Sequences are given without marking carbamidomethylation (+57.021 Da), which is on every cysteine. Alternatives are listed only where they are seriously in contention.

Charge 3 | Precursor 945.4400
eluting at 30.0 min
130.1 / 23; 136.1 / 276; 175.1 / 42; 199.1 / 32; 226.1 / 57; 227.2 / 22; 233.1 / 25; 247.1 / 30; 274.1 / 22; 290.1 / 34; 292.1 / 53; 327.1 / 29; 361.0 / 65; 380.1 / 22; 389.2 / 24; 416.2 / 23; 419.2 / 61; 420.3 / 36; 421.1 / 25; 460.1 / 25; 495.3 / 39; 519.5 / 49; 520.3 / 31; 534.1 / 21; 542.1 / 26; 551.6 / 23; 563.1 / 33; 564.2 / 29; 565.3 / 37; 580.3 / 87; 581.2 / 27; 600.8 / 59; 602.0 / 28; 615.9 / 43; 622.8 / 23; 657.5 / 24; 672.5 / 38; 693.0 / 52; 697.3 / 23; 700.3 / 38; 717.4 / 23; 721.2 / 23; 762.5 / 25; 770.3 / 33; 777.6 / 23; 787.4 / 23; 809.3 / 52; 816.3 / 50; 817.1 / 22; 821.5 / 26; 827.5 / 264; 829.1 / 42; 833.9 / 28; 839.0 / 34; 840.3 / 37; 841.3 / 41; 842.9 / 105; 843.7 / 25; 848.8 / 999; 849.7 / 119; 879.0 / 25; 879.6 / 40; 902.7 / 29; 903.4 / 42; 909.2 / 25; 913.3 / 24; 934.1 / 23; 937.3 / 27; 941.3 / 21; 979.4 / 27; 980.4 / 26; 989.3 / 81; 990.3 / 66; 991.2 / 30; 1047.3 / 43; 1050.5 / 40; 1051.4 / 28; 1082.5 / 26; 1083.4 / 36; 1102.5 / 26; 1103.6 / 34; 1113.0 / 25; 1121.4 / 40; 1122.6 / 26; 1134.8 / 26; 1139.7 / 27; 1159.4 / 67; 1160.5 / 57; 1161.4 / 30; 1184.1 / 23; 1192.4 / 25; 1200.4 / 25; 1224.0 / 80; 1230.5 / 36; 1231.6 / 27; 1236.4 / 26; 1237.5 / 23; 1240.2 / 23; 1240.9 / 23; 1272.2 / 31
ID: GAYPPANAELM[Oxidation]CEALAGLCEHFQLR - 0.99
Mods: oxidation on M11
Bonds covered: 10 of 24
Source protein: Integrator complex subunit 7 (defl, Q9VT41)
Position in protein: 440-464
Precursor neutral mass: 2833.298 Da
Order not shown by the fragments: G1-Y3, P5-L15, C19-E20, Q23-L24
Fragment matches:
mz,ion
136.1,Imm-Y
175.1,y_1
292.1,b_3
389.2,b_4
416.2,y_3
563.1,y_4
580.3,y_9 2+
700.3,y_5
848.8,y_22 3+
989.3,y_7
1102.5,y_8
1159.4,y_9
1160.5,y_9 isotope
1224.0,y_21 2+
1230.5,y_10
1231.6,y_10 isotope

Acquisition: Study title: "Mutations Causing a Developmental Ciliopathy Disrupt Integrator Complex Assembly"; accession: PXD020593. Species listed for the study: Drosophila melanogaster and Homo sapiens. The peptides result from digestion with trypsin. Recorded on Orbitrap Fusion. The fragment scans are low resolution (about ±0.5 m/z).